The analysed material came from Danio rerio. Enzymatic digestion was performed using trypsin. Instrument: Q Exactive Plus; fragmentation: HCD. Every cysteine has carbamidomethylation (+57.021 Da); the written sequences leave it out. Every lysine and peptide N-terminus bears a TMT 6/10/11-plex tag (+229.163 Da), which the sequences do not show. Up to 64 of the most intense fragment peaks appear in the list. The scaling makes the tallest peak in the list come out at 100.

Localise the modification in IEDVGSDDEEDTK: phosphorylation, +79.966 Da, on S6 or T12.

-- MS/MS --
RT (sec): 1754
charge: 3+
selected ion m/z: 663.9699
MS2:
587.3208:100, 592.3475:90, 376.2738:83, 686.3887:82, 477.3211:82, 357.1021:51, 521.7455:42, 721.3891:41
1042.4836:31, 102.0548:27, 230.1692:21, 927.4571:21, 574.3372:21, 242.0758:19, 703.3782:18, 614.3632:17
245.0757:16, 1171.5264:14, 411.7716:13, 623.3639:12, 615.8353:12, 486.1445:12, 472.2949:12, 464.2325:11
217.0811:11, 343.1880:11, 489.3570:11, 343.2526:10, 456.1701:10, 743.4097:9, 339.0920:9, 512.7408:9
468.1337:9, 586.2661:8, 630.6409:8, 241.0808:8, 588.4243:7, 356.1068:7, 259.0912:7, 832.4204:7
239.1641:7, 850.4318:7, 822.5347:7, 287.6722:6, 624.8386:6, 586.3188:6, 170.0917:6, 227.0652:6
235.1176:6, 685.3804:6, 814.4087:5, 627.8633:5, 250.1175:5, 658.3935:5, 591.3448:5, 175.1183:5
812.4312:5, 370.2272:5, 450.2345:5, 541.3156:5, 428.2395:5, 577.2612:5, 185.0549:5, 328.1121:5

Supporting ion data: y_2 at 477.3211, y_3 at 592.3475 and y_4 at 721.3891. Fit: S6, not T12. Site: S6. Peptide: IEDVGS(ph)DDEEDTK.

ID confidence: firm
Peak identities: {"376.2738": "y_1", "477.3211": "y_2", "239.1641": "y_2++", "592.3475": "y_3", "721.3891": "y_4", "850.4318": "y_5", "343.2526": "b_1", "472.2949": "b_2", "587.3208": "b_3", "686.3887": "b_4", "743.4097": "b_5", "574.3372": "y_3-H2O", "287.6722": "y_3-H2O++", "703.3782": "y_4-H2O", "832.4204": "y_5-H2O", "812.4312": "b_6-H3PO4", "927.4571": "b_7-H3PO4", "1042.4836": "b_8-H3PO4", "1171.5264": "b_9-H3PO4", "658.3935": "a_4", "217.0811": "int. DT", "227.0652": "int. ED-H2O", "241.0808": "int. EE-H2O", "245.0757": "int. ED", "259.0912": "int. EE", "102.0548": "imm(E)", "230.1692": "tag ion"}